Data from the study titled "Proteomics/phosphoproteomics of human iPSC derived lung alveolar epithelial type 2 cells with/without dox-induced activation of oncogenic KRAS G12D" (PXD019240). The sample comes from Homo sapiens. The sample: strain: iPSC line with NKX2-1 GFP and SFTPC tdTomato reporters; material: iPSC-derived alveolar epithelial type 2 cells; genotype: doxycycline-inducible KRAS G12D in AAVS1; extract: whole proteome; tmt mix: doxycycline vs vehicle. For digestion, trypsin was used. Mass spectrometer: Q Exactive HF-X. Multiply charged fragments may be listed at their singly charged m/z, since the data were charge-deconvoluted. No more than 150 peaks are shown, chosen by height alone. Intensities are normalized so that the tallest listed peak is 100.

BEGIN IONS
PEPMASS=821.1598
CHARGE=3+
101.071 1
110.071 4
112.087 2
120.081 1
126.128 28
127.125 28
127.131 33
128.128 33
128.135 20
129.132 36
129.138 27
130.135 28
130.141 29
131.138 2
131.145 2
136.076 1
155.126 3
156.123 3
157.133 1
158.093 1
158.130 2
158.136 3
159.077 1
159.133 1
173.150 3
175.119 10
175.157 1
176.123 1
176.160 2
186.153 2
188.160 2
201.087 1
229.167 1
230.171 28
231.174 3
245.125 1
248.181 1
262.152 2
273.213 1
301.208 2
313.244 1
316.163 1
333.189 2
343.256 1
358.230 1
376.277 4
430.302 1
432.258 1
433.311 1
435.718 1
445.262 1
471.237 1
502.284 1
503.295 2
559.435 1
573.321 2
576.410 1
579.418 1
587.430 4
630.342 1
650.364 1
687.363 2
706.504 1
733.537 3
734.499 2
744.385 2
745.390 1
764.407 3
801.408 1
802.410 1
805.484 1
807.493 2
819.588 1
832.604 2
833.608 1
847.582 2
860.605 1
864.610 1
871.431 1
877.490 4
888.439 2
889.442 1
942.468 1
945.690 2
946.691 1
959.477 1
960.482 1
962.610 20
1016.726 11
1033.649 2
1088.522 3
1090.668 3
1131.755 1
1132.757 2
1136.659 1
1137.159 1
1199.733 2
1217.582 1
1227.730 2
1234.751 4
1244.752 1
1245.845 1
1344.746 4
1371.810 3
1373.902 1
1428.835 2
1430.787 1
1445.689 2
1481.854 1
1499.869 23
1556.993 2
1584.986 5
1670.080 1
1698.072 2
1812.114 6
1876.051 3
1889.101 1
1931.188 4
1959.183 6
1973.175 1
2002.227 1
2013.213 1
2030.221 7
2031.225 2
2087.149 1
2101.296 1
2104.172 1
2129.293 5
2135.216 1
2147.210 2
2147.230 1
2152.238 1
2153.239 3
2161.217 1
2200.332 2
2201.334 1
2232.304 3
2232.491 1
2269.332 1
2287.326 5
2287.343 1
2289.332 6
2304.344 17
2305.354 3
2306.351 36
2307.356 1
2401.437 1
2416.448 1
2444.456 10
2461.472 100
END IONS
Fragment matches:
mz,ion
2461.472,parent
129.132,reporter ion
127.131,reporter ion
128.128,reporter ion
130.141,reporter ion
127.125,reporter ion
130.135,reporter ion
126.128,reporter ion
230.171,intact tag
129.138,reporter ion
1499.869,y12
962.610,b4
128.135,reporter ion
175.119,y1
2030.221,b12
1959.183,b11
1812.114,b10
2129.293,b13
1584.986,b8
1234.751,y9
877.490,y8
587.430,b1
1931.188,a11
110.071,Imm-H
1371.810,y10
764.407,y7
1090.668,b6
231.174,intact tag iso1
1199.733,a7
2200.332,b14
1428.835,y11
2031.225,b12 iso1
1698.072,b9
131.138,reporter ion
333.189,y3
734.499,b2
503.295,y5
847.582,b3
1556.993,a8
1033.649,b5
131.145,reporter ion
1227.730,b7
262.152,y2
112.087,Imm-R-NH3
650.364,y6
158.093,y1-NH3
559.435,a1
706.504,a2
2101.296,a13
1481.854,y12-H2O
432.258,y4
2002.227,a12
245.125,y2-NH3
2269.332,b15-H2O
2201.334,b14 iso1
316.163,y3-NH3
120.081,Imm-F
2287.343,b15
1670.080,a9
176.123,y1 iso1
Hits: {"(tmt)-K(tmt)FLDAGHK(tmt)LNFAVASR": "99%"}
PTMs: a TMT 6/10/11-plex tag on the N-terminus, a TMT 6/10/11-plex tag on K1 and a TMT 6/10/11-plex tag on K8 | Chemical formula: C105[13C]12H188N27[15N]3O27 | Calculated mass: 2460.4574 Da | Mass error: +0.1 ppm | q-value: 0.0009 | From protein: Protein disulfide-isomerase A3 (PDIA3, P30101) | Position in protein: 289-304 | Species: Homo sapiens | Observed mass: 2460.458 Da | Order not fixed by the main ion series: none